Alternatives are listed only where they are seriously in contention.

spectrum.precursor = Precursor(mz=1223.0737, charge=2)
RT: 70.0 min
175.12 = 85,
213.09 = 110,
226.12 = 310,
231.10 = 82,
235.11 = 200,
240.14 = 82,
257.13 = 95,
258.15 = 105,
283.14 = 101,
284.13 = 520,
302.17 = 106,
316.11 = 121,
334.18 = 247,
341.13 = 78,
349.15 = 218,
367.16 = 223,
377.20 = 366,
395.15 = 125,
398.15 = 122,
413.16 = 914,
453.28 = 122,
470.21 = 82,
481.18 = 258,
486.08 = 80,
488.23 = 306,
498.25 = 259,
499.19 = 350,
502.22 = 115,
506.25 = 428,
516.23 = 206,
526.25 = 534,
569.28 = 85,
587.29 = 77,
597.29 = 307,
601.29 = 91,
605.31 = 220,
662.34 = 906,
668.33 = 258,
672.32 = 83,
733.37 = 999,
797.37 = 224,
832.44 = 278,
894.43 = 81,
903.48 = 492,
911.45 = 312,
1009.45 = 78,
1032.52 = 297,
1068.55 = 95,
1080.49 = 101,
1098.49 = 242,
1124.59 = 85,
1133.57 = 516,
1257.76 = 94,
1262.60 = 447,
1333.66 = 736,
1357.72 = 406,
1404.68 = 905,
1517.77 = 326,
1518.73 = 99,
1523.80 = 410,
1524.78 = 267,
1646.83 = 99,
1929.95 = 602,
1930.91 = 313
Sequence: GNWGTPGEEIAAETEAVAGVETEK
ID confidence: 99%
Formula: C104H161N27O41; Monoisotopic mass: 2444.1343 Da; Error: -0.6 ppm; Matched intensity: 65%; Backbone bonds with an ion: 15 of 23; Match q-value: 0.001; Protein's organism: Arabidopsis thaliana; Residues the ladder does not order: G1-T5, P6-E8, T22-K24
Fragment annotation:
| m/z | ion |
|---|---|
| 377.20 | y3+ |
| 506.25 | y4+ |
| 605.31 | y5+ |
| 662.34 | y6+ |
| 733.37 | y7+ |
| 832.44 | y8+ |
| 903.48 | y9+ |
| 1032.52 | y10+ |
| 1133.57 | y11+ |
| 1262.60 | y12+ |
| 1333.66 | y13+ |
| 1404.68 | y14+ |
| 1517.77 | y15+ |
| 1646.83 | y16+ |
| 1929.95 | y19+ |
| 516.23 | b5+ |
| 258.15 | y2-H2O+ |
| 488.23 | y4-H2O+ |
| 341.13 | b3-NH3+ |
| 398.15 | b4-NH3+ |
| 499.19 | b5-NH3+ |
| 213.09 | internal ET-H2O |
| 231.10 | internal ET |
| 284.13 | internal PGE |
| 316.11 | internal GEE |
| 413.16 | internal PGEE |
| 526.25 | internal PGEEI |
| 597.29 | internal PGEEIA |

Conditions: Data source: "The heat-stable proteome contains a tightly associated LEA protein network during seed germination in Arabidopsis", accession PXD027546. Species sampled: Arabidopsis thaliana. Protein digestion was performed with trypsin. How were the spectra acquired? On Q Exactive HF, using HCD.